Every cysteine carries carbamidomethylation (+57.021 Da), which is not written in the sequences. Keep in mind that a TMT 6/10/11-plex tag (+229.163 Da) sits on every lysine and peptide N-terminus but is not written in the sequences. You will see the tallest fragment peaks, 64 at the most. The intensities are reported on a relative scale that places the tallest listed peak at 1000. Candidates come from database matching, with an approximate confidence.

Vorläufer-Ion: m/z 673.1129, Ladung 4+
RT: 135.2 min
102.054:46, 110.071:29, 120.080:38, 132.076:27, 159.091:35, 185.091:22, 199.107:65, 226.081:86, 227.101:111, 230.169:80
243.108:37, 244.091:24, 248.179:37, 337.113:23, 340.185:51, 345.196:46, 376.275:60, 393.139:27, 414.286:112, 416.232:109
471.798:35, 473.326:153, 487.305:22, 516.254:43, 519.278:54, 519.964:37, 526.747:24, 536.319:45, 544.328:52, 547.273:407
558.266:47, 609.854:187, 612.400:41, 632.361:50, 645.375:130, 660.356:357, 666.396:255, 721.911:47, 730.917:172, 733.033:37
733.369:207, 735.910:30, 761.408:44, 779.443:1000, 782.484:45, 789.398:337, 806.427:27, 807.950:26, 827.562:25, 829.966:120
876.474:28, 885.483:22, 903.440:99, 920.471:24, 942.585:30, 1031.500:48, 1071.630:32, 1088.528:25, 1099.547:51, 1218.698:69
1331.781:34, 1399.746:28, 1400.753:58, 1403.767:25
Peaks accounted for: [(102.054, "Imm-E"), (120.080, "Imm-F"), (199.107, "internal-TP"), (226.081, "internal-EN-H2O"), (227.101, "internal-PE"), (230.169, "intact tag"), (243.108, "internal-NQ"), (244.091, "internal-EN"), (340.185, "internal-PEL"), (345.196, "b1"), (376.275, "y1"), (414.286, "y5++"), (416.232, "b2"), (471.798, "y6++"), (473.326, "y2"), (519.278, "a3"), (519.964, "y11+++"), (536.319, "y7++"), (547.273, "b3"), (609.854, "y8++"), (612.400, "y3-NH3"), (632.361, "a4"), (660.356, "b4"), (666.396, "y9++"), (721.911, "y10-H2O++"), (730.917, "y10++"), (761.408, "a5"), (779.443, "y11++"), (789.398, "b5"), (827.562, "y5"), (829.966, "y12++"), (885.483, "y13-NH3++"), (903.440, "b6"), (942.585, "y6"), (1031.500, "b7"), (1071.630, "y7"), (1218.698, "y8"), (1331.781, "y9")]
Match: DAMLENQTPELFEDVVRPK [99%]
PTMs: only the fixed ones
Chemical formula: C113[13C]8H195N27[15N]2O37S
Cleavages seen: 16 of 18
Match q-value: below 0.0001
Protein match: Fatty acid synthase (FASN, A0ABI7YDG3)
Taxon: Felis catus
Observed mass: 2688.422 Da
Order taken from the database: V15-R17

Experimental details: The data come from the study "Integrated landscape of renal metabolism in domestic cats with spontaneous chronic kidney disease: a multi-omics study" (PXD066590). Sampled organism(s): Felis catus. Sample conditions: material: kidney cortex. Enzymatic digestion was performed using trypsin. Acquired on Orbitrap Fusion Lumos.